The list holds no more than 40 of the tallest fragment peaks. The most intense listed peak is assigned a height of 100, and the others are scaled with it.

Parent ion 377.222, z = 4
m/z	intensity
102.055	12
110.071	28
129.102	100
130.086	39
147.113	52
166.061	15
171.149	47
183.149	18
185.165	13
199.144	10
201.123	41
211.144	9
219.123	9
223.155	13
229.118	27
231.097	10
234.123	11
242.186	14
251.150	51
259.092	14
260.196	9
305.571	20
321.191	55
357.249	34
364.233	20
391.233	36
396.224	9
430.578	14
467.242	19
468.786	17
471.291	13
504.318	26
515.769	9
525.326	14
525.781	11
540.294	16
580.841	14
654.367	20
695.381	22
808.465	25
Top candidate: VVEELKLSHNPLK
Estimated confidence: high, 99%
Molecular formula: C68H116N18O20; Calculated monoisotopic mass: 1504.8613 Da; Explained intensity: 51%; Bond coverage: 9 of 12; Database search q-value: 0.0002
Assigned peaks:
- 102.055: imm E
- 110.071: imm H
- 129.102: y1-H2O
- 130.086: y1-NH3
- 147.113: y1
- 171.149: a2
- 199.144: b2
- 242.186: y2-H2O
- 260.196: y2
- 357.249: y3
- 396.224: y7-NH3++
- 468.786: y8++
- 471.291: y4
- 525.326: y9++
- 580.841: y10-H2O++
- 654.367: y11++
- 695.381: y6
- 808.465: y7

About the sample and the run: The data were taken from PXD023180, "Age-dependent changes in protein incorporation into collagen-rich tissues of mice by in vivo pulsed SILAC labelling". The sample is from Mus musculus. The digesting enzyme was trypsin. Method used for fragmentation: HCD.